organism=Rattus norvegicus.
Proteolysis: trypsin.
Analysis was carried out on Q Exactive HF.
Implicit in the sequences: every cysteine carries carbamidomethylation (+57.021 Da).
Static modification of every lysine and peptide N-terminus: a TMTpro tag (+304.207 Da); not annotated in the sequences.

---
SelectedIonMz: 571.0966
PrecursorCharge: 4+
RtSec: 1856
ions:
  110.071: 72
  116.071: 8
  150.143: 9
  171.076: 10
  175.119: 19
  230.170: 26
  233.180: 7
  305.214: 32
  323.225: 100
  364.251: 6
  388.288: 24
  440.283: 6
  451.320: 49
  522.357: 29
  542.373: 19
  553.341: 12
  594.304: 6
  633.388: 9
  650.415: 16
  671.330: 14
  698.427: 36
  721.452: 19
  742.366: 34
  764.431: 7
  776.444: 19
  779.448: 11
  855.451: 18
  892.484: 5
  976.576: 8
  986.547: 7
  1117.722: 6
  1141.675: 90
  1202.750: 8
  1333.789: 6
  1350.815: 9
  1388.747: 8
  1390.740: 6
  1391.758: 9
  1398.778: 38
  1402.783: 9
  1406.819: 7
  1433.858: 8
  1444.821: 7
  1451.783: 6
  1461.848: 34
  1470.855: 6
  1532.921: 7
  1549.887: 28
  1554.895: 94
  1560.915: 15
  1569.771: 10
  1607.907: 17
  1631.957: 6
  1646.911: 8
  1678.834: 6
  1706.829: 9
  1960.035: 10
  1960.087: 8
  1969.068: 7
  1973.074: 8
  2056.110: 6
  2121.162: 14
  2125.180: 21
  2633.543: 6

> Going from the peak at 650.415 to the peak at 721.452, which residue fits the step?
The gap equals 71.037 and corresponds to alanine (A), which has a residue mass of 71.037.

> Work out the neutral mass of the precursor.
2280.357 Da. Working: subtract the proton mass 1.00728 from the m/z, then multiply by 4.

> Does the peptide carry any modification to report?
No reportable modification.

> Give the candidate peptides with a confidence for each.
1. KHQISMQVAQAK: 99%

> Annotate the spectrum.
* 451.320 = y1
* 522.357 = y2
* 650.415 = y3
* 721.452 = y4
* 1202.750 = b5
* 1333.789 = b6
* 1461.848 = b7
* 1560.915 = b8
* 1631.957 = b9
* 633.388 = y3-NH3
* 1444.821 = b7-NH3
* 1433.858 = a7
* 1532.921 = a8
* 110.071 = imm(H)
* 305.214 = intact tag

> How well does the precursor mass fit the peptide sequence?
The deviation from the calculated m/z of 571.0962 is +0.7 ppm.